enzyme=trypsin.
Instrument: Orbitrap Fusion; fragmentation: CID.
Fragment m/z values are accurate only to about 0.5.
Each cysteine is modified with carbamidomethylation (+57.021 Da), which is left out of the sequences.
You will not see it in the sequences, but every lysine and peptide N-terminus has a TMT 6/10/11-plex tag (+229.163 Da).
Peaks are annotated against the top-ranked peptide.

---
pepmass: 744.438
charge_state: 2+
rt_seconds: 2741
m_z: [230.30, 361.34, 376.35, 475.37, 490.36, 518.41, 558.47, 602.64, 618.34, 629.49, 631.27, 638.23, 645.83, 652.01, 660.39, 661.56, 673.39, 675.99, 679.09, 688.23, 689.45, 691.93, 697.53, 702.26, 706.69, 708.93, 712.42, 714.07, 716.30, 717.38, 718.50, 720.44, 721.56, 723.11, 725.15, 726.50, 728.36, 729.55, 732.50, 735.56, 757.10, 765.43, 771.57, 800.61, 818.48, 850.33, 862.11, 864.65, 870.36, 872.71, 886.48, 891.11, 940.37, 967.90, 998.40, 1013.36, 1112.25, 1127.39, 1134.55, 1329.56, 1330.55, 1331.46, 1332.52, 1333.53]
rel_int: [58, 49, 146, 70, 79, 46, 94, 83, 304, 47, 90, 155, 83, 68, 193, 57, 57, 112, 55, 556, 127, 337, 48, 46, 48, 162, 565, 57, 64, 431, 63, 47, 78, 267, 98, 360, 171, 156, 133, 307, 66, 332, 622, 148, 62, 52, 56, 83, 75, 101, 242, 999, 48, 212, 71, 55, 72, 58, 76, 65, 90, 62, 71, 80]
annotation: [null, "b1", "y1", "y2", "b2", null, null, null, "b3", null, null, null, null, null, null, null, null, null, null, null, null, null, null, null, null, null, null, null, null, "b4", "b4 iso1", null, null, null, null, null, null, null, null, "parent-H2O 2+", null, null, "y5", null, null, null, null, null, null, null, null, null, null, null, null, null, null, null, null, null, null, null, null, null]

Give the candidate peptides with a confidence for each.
{"MEQVPAQVK": 0.99}

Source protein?
Threonylcarbamoyladenosine tRNA methylthiotransferase (CDKAL1, Q5VV42), residues 405 to 413.

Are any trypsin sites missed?
It has none.